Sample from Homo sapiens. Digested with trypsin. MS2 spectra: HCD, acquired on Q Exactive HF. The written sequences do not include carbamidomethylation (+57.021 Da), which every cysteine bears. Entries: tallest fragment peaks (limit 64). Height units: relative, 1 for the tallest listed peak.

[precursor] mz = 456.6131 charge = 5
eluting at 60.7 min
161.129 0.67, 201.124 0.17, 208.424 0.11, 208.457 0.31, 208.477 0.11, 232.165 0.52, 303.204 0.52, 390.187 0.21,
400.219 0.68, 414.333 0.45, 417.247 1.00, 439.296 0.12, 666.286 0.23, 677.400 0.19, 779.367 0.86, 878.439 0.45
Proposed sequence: VSYDLGSGMASVVSNQNHNDGK
Assignment confidence: 60%
Not ruled out: -
Measured neutral mass: 2278.029 Da
Ion assignments:
161.129 0.67 <unknown>, 201.124 0.17 <unknown>, 208.424 0.11 <unknown>, 208.457 0.31 <unknown>, 208.477 0.11 <unknown>, 232.165 0.52 <unknown>, 303.204 0.52 <unknown>, 390.187 0.21 <unknown>,
400.219 0.68 <unknown>, 414.333 0.45 <unknown>, 417.247 1.00 <unknown>, 439.296 0.12 <unknown>, 666.286 0.23 <y6-H2O+>, 677.400 0.19 <unknown>, 779.367 0.86 <b8+>, 878.439 0.45 <unknown>